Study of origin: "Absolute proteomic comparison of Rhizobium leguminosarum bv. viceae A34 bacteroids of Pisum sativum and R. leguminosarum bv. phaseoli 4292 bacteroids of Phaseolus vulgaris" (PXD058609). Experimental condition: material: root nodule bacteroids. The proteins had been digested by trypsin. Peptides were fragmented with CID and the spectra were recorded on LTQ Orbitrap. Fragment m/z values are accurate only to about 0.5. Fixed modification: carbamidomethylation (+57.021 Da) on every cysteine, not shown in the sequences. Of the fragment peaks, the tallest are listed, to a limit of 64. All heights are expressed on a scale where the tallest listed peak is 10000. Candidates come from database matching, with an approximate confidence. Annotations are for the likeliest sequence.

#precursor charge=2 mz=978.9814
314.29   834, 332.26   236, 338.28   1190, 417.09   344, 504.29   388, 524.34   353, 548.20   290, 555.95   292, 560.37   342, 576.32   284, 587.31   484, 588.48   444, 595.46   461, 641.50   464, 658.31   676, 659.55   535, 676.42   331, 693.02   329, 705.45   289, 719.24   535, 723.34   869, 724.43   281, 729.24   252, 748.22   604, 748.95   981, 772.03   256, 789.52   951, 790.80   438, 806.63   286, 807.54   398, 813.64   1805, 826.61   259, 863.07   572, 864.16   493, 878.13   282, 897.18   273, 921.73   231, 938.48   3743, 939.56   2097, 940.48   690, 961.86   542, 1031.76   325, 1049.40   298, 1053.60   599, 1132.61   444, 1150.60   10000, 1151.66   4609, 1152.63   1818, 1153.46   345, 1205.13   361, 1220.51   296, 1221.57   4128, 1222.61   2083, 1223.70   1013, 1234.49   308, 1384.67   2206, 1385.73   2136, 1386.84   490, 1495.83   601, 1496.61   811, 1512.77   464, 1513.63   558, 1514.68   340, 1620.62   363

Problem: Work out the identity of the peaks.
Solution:
| m/z | ion |
|---|---|
| 314.29 | b3-H2O |
| 332.26 | b3 |
| 338.28 | y2 |
| 524.34 | y4 |
| 693.02 | y12^2 |
| 705.45 | y6-H2O |
| 719.24 | b6-NH3 |
| 723.34 | y6 |
| 724.43 | y6+i |
| 789.52 | b7-H2O |
| 807.54 | b7 |
| 813.64 | y14^2 |
| 863.07 | y15^2 |
| 938.48 | y8 |
| 939.56 | y8+i |
| 1053.60 | y9 |
| 1132.61 | y10-H2O |
| 1150.60 | y10 |
| 1151.66 | y10+i |
| 1221.57 | y11 |
| 1222.61 | y11+i |
| 1234.49 | b11 |
| 1384.67 | y12 |
| 1385.73 | y12+i |
| 1512.77 | y13 |

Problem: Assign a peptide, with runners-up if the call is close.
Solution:
* MTVIQYAPDSKQAGEYR, probability 0.99

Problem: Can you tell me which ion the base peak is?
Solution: m/z 1150.60 is labelled y10, which refers to the last 10 residues (PDSKQAGEYR), charge 1+.